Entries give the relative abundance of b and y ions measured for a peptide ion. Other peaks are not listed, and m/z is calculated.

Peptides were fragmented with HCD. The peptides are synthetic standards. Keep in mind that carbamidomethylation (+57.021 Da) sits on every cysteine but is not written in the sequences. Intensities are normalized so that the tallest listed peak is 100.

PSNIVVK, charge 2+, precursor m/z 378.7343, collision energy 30
    147.113 (rel. int. 62) y1
    185.092 (rel. int. 17) b2
    246.181 (rel. int. 39) y2
    299.135 (rel. int. 39) b3
    345.250 (rel. int. 23) y3
    412.219 (rel. int. 66) b4
    458.334 (rel. int. 7) y4
    511.287 (rel. int. 23) b5
    572.377 (rel. int. 19) y5
    659.409 (rel. int. 100) y6

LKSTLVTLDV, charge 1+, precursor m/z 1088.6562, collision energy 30
    233.113 (rel. int. 6) y2
    242.186 (rel. int. 26) b2
    329.218 (rel. int. 7) b3
    430.266 (rel. int. 27) b4
    543.350 (rel. int. 59) b5
    642.419 (rel. int. 100) b6
    743.466 (rel. int. 54) b7
    856.550 (rel. int. 55) b8
    971.577 (rel. int. 47) b9

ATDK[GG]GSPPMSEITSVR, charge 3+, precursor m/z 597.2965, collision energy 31
    173.092 (rel. int. 18) b2
    175.119 (rel. int. 18) y1
    274.187 (rel. int. 6) y2
    361.219 (rel. int. 21) y3
    386.185 (rel. int. 19) b7^2+
    434.712 (rel. int. 16) b8^2+
    462.267 (rel. int. 79) y4
    510.263 (rel. int. 14) y9^2+
    530.257 (rel. int. 9) b4
    558.790 (rel. int. 98) y10^2+
    575.351 (rel. int. 59) y5
    674.310 (rel. int. 44) b6
    704.394 (rel. int. 34) y6
    771.363 (rel. int. 11) b7
    791.426 (rel. int. 100) y7
    922.466 (rel. int. 27) y8
    999.456 (rel. int. 7) b9
    1019.519 (rel. int. 43) y9
    1116.572 (rel. int. 10) y10
    1215.531 (rel. int. 6) b11

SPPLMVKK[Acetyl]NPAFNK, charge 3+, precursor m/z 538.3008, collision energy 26
    185.092 (rel. int. 12) b2
    261.156 (rel. int. 1) y2
    282.145 (rel. int. 1) b3
    408.224 (rel. int. 1) y3
    494.782 (rel. int. 1) y8^2+
    544.317 (rel. int. 2) y9^2+
    576.314 (rel. int. 4) y5
    609.837 (rel. int. 10) y10^2+
    666.379 (rel. int. 8) y11^2+
    690.357 (rel. int. 2) y6
    714.905 (rel. int. 100) y12^2+
    763.432 (rel. int. 1) y13^2+
    860.462 (rel. int. 2) y7
    988.557 (rel. int. 2) y8
    1087.626 (rel. int. 1) y9
    1218.666 (rel. int. 1) y10

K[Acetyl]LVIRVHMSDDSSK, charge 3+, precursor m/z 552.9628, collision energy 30
    147.113 (rel. int. 10) y1
    234.145 (rel. int. 5) y2
    284.197 (rel. int. 13) b2
    321.177 (rel. int. 10) y3
    326.729 (rel. int. 4) b5^2+
    376.263 (rel. int. 2) b6^2+
    383.265 (rel. int. 7) b3
    436.204 (rel. int. 5) y4
    444.793 (rel. int. 13) b7^2+
    453.685 (rel. int. 3) y8^2+
    510.313 (rel. int. 3) b8^2+
    551.231 (rel. int. 2) y5
    553.829 (rel. int. 3) b9^2+
    581.269 (rel. int. 8) y10^2+
    611.342 (rel. int. 7) b10^2+
    637.812 (rel. int. 26) y11^2+
    652.450 (rel. int. 2) b5
    668.856 (rel. int. 15) b11^2+
    687.346 (rel. int. 100) y12^2+
    712.372 (rel. int. 5) b12^2+
    743.888 (rel. int. 38) y13^2+
    751.519 (rel. int. 7) b6
    755.888 (rel. int. 3) b13^2+
    769.303 (rel. int. 14) y7
    888.578 (rel. int. 4) b7
    906.362 (rel. int. 2) y8

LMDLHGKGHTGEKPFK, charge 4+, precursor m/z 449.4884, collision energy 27
    147.113 (rel. int. 8) y1
    245.132 (rel. int. 4) b2
    360.159 (rel. int. 2) b3
    391.234 (rel. int. 3) y3
    403.724 (rel. int. 4) y7^2+
    441.570 (rel. int. 11) y12^3+
    479.265 (rel. int. 13) y13^3+
    495.253 (rel. int. 1) b9^2+
    500.764 (rel. int. 1) y9^2+
    501.258 (rel. int. 2) b14^3+
    517.607 (rel. int. 57) y14^3+
    550.280 (rel. int. 2) b15^3+
    561.287 (rel. int. 100) y15^3+
    564.812 (rel. int. 2) y10^2+
    593.322 (rel. int. 11) y11^2+
    661.852 (rel. int. 9) y12^2+
    702.856 (rel. int. 2) b13^2+
    705.393 (rel. int. 4) y6
    718.394 (rel. int. 3) y13^2+
    775.907 (rel. int. 3) y14^2+
    806.441 (rel. int. 4) y7

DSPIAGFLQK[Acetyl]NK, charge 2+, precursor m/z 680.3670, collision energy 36
    147.113 (rel. int. 11) y1
    203.066 (rel. int. 4) b2
    261.156 (rel. int. 18) y2
    300.119 (rel. int. 8) b3
    413.203 (rel. int. 12) b4
    431.261 (rel. int. 35) y3
    484.240 (rel. int. 4) b5
    559.320 (rel. int. 15) y4
    579.338 (rel. int. 5) y10^2+
    672.404 (rel. int. 21) y5
    819.472 (rel. int. 14) y6
    876.494 (rel. int. 56) y7
    947.531 (rel. int. 100) y8
    1060.615 (rel. int. 21) y9
    1157.668 (rel. int. 4) y10

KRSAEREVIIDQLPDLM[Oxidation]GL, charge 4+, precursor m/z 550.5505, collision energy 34
    132.102 (rel. int. 14) y1
    189.123 (rel. int. 19) y2
    336.159 (rel. int. 10) y3
    429.233 (rel. int. 2) b7^2+
    433.246 (rel. int. 9) b11^3+
    449.243 (rel. int. 3) y4
    475.932 (rel. int. 5) b12^3+
    478.767 (rel. int. 5) b8^2+
    513.626 (rel. int. 1) b13^3+
    535.309 (rel. int. 25) b9^2+
    591.851 (rel. int. 18) b10^2+
    649.365 (rel. int. 84) b11^2+
    661.323 (rel. int. 28) y6
    713.394 (rel. int. 100) b12^2+
    769.936 (rel. int. 17) b13^2+
    774.407 (rel. int. 1) y7
    875.976 (rel. int. 10) b15^2+
    932.518 (rel. int. 2) b16^2+

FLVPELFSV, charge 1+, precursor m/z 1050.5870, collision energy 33
    205.118 (rel. int. 17) y2
    261.160 (rel. int. 100) b2
    352.187 (rel. int. 10) y3
    360.228 (rel. int. 12) b3
    457.281 (rel. int. 3) b4
    465.271 (rel. int. 7) y4
    586.324 (rel. int. 10) b5
    594.313 (rel. int. 2) y5
    691.366 (rel. int. 55) y6
    699.408 (rel. int. 4) b6
    790.435 (rel. int. 4) y7
    846.476 (rel. int. 1) b7

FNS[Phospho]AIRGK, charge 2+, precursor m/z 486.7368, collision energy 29
    147.113 (rel. int. 35) y1
    204.134 (rel. int. 29) y2
    262.119 (rel. int. 81) b2
    360.235 (rel. int. 58) y3
    413.203 (rel. int. 44) y7^2+
    429.117 (rel. int. 15) b3
    473.319 (rel. int. 70) y4
    544.357 (rel. int. 100) y5
    711.355 (rel. int. 78) y6
    825.398 (rel. int. 29) y7